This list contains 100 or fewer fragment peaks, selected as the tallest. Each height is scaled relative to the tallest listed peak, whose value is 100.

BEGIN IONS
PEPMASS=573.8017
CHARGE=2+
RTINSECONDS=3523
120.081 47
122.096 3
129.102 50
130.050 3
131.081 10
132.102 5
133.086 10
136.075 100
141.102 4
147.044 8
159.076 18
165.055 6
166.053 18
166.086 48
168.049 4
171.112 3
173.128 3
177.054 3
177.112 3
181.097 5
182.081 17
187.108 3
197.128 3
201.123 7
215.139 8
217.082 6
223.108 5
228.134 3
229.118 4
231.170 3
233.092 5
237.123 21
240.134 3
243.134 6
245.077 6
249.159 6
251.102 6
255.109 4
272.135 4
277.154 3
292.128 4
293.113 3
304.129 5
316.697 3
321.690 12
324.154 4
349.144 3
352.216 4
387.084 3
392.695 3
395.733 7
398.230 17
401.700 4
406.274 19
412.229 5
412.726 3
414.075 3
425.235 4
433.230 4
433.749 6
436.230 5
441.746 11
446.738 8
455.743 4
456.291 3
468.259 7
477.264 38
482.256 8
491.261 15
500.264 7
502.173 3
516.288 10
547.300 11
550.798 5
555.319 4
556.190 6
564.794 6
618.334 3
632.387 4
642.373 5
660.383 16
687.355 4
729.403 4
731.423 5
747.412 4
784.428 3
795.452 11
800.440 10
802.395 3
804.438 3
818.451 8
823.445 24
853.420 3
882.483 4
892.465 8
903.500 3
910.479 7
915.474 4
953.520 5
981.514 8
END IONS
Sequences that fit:
* DRFKLYSAF | 99%
PTMs: none | Chemical formula: C55H79N13O14 | Theoretical neutral mass: 1145.5869 Da | Intensity explained: 51% | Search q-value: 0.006 | Species: Homo sapiens | Observed mass: 1145.589 Da | Order not fixed by the main ion series: F3-K4
Peaks accounted for: [(136.08, "imm. Y"), (166.09, "y1"), (120.08, "imm. F"), (823.45, "b6"), (237.12, "y2"), (159.08, "int. SA"), (660.38, "b5"), (491.26, "b8^2"), (321.69, "b5-18^2"), (547.30, "b4"), (795.45, "a6"), (516.29, "y8^2"), (131.08, "int. SA-28"), (482.26, "b8-18^2"), (892.47, "b7-18"), (981.51, "b8"), (446.74, "b7-18^2"), (910.48, "b7"), (249.16, "int. LY-28"), (564.79, "precursor-18^2"), (251.10, "int. YS"), (233.09, "int. YS-18"), (223.11, "int. YS-28"), (953.52, "a8"), (412.23, "b6^2"), (642.37, "b5-18"), (455.74, "b7^2"), (324.15, "y3"), (255.11, "b2-17"), (882.48, "a7"), (272.14, "b2"), (632.39, "a5"), (277.15, "int. LY")]

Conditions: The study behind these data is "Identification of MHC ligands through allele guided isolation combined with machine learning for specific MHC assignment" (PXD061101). The sample was sourced from Homo sapiens. The peptides were not produced by a protease digestion step. Which instrument and fragmentation? Q Exactive and HCD.